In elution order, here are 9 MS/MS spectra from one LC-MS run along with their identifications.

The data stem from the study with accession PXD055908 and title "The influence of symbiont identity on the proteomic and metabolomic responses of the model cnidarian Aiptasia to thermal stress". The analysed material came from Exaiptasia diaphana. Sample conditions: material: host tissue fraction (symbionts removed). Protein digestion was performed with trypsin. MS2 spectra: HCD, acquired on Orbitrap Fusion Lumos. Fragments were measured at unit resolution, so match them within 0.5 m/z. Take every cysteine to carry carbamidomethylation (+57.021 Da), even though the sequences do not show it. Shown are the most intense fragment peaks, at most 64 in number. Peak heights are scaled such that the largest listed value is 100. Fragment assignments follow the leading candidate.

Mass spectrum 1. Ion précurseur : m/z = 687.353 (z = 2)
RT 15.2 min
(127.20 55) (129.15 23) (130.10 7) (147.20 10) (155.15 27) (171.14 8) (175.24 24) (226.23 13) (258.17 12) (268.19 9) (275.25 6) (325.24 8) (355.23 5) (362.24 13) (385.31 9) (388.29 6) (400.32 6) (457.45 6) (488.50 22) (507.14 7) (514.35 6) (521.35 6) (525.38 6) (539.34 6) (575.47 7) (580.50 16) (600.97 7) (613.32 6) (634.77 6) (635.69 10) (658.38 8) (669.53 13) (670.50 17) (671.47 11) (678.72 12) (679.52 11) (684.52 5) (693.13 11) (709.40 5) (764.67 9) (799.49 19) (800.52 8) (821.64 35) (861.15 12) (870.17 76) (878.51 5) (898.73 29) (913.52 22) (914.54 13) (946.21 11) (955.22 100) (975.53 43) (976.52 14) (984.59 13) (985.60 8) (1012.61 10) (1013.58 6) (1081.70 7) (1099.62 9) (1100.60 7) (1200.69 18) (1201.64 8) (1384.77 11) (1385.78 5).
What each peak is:
ion	m/z
y1-H2O	129.15
y1	147.20
y2-NH3	258.17
y2	275.25
y3	362.24
b3	385.31
b7 2+	400.32
b8 2+	457.45
b4	514.35
y5	575.47
b5	613.32
precursor-H2O 2+	678.72
b6	684.52
b7	799.49
b7 isotope	800.52
b8	913.52
b8 isotope	914.54
a9	984.59
b9	1012.61
b9 isotope	1013.58
b10-H2O	1081.70
b10	1099.62
b10 isotope	1100.60
Peptide call: LRDEVADNVSQK
ID confidence: good

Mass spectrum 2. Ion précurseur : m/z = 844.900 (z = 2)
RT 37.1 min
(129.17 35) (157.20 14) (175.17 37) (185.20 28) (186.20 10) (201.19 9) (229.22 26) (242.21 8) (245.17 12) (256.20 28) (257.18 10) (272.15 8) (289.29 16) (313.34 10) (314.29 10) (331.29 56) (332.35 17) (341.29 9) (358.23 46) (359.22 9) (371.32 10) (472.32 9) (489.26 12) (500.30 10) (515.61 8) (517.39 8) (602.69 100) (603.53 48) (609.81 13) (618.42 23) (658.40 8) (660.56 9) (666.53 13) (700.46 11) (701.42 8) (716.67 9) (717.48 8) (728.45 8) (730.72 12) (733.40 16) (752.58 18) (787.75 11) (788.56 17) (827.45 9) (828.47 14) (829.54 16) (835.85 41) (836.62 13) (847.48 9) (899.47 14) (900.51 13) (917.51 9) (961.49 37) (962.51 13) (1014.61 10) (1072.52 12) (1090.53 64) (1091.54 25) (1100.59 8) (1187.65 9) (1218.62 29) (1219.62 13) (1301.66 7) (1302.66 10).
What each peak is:
ion	m/z
y1-H2O	157.20
y1	175.17
a2	201.19
b2	229.22
y2-NH3	272.15
y2	289.29
b3	358.23
b3 isotope	359.22
y4-NH3 or y8-H2O 2+	472.32
y4	489.26
y10 2+	609.81
y5	618.42
y11 2+	666.53
a6	700.46
b6	728.45
y6	733.40
y13 2+	788.56
y7-H2O	828.47
precursor-H2O 2+	835.85
y8	961.49
y8 isotope	962.51
y9-H2O	1072.52
y9	1090.53
y9 isotope	1091.54
y10	1218.62
y10 isotope	1219.62
Peptide call: IDELKEDLDEAENR
ID confidence: firm

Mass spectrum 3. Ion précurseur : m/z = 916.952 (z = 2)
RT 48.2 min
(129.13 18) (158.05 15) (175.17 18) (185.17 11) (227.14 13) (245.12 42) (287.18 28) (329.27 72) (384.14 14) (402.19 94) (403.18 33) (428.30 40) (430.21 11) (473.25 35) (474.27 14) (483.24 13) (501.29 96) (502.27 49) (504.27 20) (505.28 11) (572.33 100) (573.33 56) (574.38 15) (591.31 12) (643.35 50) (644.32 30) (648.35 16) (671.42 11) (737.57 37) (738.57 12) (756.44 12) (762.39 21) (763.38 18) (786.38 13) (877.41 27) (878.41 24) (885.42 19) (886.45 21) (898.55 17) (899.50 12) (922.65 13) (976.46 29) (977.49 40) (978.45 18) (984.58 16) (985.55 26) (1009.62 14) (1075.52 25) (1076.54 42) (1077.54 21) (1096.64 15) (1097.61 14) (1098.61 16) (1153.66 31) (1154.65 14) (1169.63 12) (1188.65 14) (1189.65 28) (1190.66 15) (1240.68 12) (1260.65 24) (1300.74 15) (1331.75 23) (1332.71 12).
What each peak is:
ion	m/z
a2	129.13
y1	175.17
y3	329.27
y4	428.30
y7	737.57
y7 isotope	738.57
y9	922.65
y10	1009.62
y11	1096.64
y12	1153.66
y12 isotope	1154.65
y13	1300.74
Peptide call: GVESCFGSSGQPLVVPGR
ID confidence: good

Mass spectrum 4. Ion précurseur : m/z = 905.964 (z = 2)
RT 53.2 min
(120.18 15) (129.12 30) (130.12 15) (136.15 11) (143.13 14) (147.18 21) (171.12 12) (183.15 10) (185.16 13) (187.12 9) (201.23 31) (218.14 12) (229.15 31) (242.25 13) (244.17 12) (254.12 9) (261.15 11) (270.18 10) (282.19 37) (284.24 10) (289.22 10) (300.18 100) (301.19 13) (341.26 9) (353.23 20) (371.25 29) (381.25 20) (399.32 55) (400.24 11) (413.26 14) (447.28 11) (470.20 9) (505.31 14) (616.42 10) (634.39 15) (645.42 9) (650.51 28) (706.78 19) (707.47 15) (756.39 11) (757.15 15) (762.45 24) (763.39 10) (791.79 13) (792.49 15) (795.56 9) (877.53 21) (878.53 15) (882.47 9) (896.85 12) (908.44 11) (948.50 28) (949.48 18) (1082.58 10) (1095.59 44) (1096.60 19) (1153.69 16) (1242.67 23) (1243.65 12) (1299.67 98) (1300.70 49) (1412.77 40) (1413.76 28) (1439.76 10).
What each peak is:
ion	m/z
immonium F	120.18
y1-H2O	129.12
y1	147.18
a2	201.23
y2	218.14
b2	229.15
b3-H2O	282.19
y3	289.22
b3	300.18
a4	371.25
b4-H2O	381.25
b4	399.32
y5	505.31
y6-H2O	616.42
y6	634.39
y12 2+	650.51
y14 2+	756.39
y7	762.45
y7 isotope	763.39
y8	877.53
y8 isotope	878.53
y9	948.50
y9 isotope	949.48
y10	1095.59
y10 isotope	1096.60
y11	1242.67
y11 isotope	1243.65
y12	1299.67
y12 isotope	1300.70
y13	1412.77
y13 isotope	1413.76
Peptide call: EVAVIGFFADKESEAAK
ID confidence: firm

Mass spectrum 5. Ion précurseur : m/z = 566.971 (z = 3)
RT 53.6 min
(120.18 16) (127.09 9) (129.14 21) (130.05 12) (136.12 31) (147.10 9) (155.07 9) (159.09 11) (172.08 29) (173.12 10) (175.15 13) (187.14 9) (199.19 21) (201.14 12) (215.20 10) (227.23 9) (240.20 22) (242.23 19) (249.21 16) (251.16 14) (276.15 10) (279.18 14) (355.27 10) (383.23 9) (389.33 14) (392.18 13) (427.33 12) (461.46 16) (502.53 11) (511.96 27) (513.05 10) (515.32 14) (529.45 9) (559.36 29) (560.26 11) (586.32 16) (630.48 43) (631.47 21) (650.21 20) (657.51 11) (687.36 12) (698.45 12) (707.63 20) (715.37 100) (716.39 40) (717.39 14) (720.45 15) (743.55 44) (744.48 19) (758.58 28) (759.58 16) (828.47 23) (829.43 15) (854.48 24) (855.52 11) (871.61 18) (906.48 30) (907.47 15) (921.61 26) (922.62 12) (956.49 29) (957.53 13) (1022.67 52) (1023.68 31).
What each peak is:
ion	m/z
y1-H2O	129.14
y1	147.10
y2	276.15
b3-NH3	383.23
y3	389.33
y4	502.53
b4	515.32
y5	559.36
y5 isotope	560.26
b5	586.32
y6	630.48
y6 isotope	631.47
a6	687.36
y13 2+	707.63
b6	715.37
b6 isotope	716.39
y7	743.55
y7 isotope	744.48
b7	828.47
b7 isotope	829.43
y8	871.61
b8	956.49
b8 isotope	957.53
Peptide call: ERNDAEIQLAGLLEK
ID confidence: firm

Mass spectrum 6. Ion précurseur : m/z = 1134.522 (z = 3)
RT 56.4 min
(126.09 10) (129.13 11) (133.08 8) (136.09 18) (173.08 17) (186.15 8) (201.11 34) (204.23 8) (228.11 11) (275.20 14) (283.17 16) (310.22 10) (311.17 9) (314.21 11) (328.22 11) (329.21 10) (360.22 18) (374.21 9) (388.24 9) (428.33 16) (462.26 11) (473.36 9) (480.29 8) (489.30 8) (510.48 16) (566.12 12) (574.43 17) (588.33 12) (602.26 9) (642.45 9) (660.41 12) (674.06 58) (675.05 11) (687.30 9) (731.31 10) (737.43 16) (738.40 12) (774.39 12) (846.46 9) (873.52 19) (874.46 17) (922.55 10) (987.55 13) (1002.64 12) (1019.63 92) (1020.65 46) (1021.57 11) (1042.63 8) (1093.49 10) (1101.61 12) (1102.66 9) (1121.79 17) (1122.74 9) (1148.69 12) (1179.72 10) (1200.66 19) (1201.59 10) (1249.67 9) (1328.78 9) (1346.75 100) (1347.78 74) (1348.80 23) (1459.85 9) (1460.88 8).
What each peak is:
ion	m/z
y1-H2O	129.13
immonium Y	136.09
a2	173.08
b2	201.11
b3	314.21
y3	360.22
b4	428.33
y4	473.36
y9 2+	510.48
y5	574.43
b5	588.33
y12 2+	674.06
b6	687.30
y6	737.43
a7	774.39
y8	922.55
y9	1019.63
y9 isotope	1020.65
y18 2+	1042.63
y19 2+	1093.49
y20 2+	1121.79
y10	1148.69
y11	1249.67
y12-H2O	1328.78
y12	1346.75
y12 isotope	1347.78
y13	1459.85
y13 isotope	1460.88
Peptide call: AEINCVDNEDGTCSVDYLPTEPGKYTINVK
ID confidence: firm

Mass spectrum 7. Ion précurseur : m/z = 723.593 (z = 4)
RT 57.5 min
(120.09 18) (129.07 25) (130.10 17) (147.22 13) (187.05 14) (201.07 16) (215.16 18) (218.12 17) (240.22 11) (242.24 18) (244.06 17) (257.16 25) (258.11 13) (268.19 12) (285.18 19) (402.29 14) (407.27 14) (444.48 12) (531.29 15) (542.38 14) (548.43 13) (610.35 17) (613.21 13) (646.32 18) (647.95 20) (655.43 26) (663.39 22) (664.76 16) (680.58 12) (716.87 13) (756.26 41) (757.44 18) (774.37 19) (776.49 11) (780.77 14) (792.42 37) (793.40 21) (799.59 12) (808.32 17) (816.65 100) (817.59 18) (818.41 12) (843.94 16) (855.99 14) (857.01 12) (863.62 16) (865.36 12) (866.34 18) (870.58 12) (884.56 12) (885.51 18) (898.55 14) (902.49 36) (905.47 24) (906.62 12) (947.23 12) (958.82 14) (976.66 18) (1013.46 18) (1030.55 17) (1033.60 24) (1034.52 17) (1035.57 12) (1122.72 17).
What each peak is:
ion	m/z
immonium F	120.09
y1	147.22
y2	218.12
y5-NH3	531.29
y5	548.43
y6-NH3	646.32
y6	663.39
y7-H2O	774.37
y7	792.42
y7 isotope	793.40
b15 2+	816.65
y8	905.47
y8 isotope	906.62
b18 2+	958.82
y9	976.66
y10	1033.60
y10 isotope	1034.52
Peptide call: ASEELHKDFEAATSDVQGALEDTQTAK
ID confidence: good

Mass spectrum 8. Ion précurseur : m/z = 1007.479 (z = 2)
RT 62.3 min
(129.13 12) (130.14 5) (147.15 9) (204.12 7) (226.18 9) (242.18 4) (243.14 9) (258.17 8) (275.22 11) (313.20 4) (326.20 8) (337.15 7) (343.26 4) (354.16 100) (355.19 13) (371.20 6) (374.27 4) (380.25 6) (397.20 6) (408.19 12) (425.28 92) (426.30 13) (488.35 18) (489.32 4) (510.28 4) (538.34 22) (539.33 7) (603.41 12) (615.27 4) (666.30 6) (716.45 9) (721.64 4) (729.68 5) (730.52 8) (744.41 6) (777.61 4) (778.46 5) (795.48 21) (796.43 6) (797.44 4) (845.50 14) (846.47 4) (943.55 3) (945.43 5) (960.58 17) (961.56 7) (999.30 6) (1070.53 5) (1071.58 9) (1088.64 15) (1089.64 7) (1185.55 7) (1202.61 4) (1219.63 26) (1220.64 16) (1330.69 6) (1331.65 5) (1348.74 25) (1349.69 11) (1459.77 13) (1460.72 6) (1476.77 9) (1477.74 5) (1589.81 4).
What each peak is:
ion	m/z
y1-H2O	129.13
y1	147.15
b2	226.18
y2-NH3	258.17
y2	275.22
a3	326.20
b3-NH3	337.15
b3	354.16
b3 isotope	355.19
y3	374.27
a4	397.20
b4-NH3	408.19
b4	425.28
b4 isotope	426.30
y4	488.35
y4 isotope	489.32
a5	510.28
b5	538.34
b5 isotope	539.33
y5	603.41
b6	666.30
y6	716.45
b7-NH3	778.46
b7 or y13 2+	795.48
y7	845.50
y7 isotope	846.47
y8-NH3	943.55
y8	960.58
y8 isotope	961.56
y9-H2O	1070.53
y9-NH3	1071.58
y9	1088.64
y9 isotope	1089.64
y10-NH3	1202.61
y10	1219.63
y10 isotope	1220.64
y11-H2O	1330.69
y11	1348.74
y11 isotope	1349.69
y12-NH3	1459.77
y12-NH3 isotope	1460.72
y12	1476.77
y12 isotope	1477.74
y13	1589.81
Peptide call: [Gln->pyro-Glu]-QNQALQEMQDELDNVKK
ID confidence: firm

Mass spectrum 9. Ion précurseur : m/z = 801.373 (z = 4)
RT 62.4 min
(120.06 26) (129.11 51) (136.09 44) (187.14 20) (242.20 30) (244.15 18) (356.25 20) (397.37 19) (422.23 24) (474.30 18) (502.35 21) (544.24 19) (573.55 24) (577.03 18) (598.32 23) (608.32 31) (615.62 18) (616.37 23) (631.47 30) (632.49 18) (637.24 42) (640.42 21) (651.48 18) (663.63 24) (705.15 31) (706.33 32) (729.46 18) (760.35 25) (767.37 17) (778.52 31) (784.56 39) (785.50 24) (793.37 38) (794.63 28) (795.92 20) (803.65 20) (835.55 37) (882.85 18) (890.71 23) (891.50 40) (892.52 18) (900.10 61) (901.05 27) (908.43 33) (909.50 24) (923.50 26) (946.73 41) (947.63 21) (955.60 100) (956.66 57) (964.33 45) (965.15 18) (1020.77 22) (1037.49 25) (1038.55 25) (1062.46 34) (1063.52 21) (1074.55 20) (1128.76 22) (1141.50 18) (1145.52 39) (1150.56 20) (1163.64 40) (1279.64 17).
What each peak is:
ion	m/z
immonium F	120.06
y1-H2O	129.11
immonium Y	136.09
b2	242.20
b3	356.25
y7 2+	397.37
y3	422.23
b8 2+	474.30
b5	598.32
y5	608.32
y11 2+	640.42
b6-H2O	651.48
b13 2+ or b7-NH3	767.37
y13 2+	778.52
b7	784.56
b7 isotope	785.50
y7	793.37
y14 2+	835.55
y15 2+	900.10
y8	908.43
y8 isotope	909.50
y16 2+	964.33
y17 2+	1020.77
y9	1037.49
b9	1062.46
b9 isotope	1063.52
b18-H2O 2+	1074.55
y19 2+	1128.76
b10-H2O	1145.52
y10	1150.56
b10	1163.64
y11	1279.64
Peptide call: LKNLEADYDTLQENFEELEDGKADM[Oxidation]QK
ID confidence: firm